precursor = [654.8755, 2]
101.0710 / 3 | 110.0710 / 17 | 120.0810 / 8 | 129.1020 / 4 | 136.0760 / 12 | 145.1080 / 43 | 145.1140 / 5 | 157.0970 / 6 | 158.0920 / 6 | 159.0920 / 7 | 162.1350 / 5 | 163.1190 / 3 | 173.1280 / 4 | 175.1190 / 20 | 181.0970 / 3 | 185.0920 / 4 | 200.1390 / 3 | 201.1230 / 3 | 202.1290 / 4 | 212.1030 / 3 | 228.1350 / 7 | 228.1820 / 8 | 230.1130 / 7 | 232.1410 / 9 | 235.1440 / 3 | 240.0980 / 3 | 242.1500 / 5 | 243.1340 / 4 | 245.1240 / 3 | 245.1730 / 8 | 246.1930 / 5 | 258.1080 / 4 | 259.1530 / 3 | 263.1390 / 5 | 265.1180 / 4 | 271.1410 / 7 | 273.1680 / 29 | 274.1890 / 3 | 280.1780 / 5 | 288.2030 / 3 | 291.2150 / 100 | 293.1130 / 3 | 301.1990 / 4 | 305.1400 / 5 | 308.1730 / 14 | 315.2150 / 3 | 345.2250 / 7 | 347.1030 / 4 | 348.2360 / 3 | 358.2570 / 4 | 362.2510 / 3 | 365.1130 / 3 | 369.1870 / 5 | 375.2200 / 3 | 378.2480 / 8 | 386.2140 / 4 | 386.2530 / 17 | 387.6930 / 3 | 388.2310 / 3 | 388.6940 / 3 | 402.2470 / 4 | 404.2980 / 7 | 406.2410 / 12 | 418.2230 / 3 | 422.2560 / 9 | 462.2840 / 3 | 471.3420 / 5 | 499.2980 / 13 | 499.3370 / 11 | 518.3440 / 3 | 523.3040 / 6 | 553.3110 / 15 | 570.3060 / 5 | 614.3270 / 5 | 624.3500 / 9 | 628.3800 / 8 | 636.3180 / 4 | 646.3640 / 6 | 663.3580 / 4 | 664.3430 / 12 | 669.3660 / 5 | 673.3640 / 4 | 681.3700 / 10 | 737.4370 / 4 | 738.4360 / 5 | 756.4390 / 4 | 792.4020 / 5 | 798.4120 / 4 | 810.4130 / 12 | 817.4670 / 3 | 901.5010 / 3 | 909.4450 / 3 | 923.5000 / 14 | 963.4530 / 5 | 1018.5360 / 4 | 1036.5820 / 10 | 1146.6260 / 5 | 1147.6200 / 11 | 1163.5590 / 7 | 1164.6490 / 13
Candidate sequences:
1. [iTRAQ4plex]-QLLEQFDK[iTRAQ4plex] (99%)
Mods: an iTRAQ 4-plex tag on the N-terminus and an iTRAQ 4-plex tag on K8 | Chemical formula: C54[13C]6H97N13[15N]2O17 | Calculated mass: 1307.7329 Da | Error: +2.7 ppm | Intensity explained: 48% | Organism: Mus musculus
Fragment annotation: immonium Q = 101.0710; immonium F = 120.0810; intact tag = 145.1080; int. EQ-CO = 230.1130; int. EQ-H2O = 240.0980; int. LE = 243.1340; a1 = 245.1730; int. EQ = 258.1080; b1 = 273.1680; y1-NH3 = 274.1890; y1 = 291.2150; a2 = 358.2570; b2 = 386.2530; y2-H2O = 388.2310; y2 = 406.2410; a3 = 471.3420; b3 = 499.3370; y3 = 553.3110; b4 = 628.3800; precursor-NH3++ = 646.3640; y4-H2O = 663.3580; y4-NH3 = 664.3430; y4 = 681.3700; b5 = 756.4390; y5-H2O = 792.4020; y5 = 810.4130; y6 = 923.5000; b7 = 1018.5360; y7 = 1036.5820

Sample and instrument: Sample organism: Mus musculus. The sample: material: sperm; itraq mix: Cmtm4 knockout and wild type. For digestion, trypsin was used. MS/MS acquired on Q Exactive.